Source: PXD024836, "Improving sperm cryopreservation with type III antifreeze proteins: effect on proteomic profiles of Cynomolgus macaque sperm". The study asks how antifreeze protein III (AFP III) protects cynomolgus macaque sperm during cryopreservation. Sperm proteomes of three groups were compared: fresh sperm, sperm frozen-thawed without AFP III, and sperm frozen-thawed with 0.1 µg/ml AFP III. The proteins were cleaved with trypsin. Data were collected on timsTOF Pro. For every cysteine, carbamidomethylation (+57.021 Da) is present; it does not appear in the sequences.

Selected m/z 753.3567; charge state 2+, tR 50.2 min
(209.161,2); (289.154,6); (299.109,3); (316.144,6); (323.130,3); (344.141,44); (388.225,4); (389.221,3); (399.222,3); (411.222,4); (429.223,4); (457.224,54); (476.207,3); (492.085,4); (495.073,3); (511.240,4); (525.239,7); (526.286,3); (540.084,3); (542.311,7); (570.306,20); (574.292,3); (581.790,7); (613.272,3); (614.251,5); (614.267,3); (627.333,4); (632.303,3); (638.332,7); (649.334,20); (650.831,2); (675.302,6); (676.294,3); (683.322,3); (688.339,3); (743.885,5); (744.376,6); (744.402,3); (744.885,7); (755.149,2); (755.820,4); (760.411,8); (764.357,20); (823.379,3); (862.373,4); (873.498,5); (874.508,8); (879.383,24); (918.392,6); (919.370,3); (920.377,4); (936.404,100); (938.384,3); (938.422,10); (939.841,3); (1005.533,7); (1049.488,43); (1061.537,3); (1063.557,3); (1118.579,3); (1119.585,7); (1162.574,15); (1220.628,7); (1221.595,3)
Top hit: DDILLGDDGGFVNR (firm, 99%)
Monoisotopic mass: 1504.7158 Da
Intensity explained: 67%
Backbone bonds with an ion: 8 of 13
Order not fixed by the main ion series: G9-F11, V12-R14
Ions assigned:
ion	m/z
a3	316.144
b3	344.141
y3	388.225
int LLGD	399.222
b4	457.224
a5	542.311
b5	570.306
y11++	581.790
b6	627.333
y6-NH3	632.303
y12++	638.332
y6	649.334
y7	764.357
y8	879.383
y9-H2O	918.392
y9-NH3	919.370
y9	936.404
y10	1049.488
y11	1162.574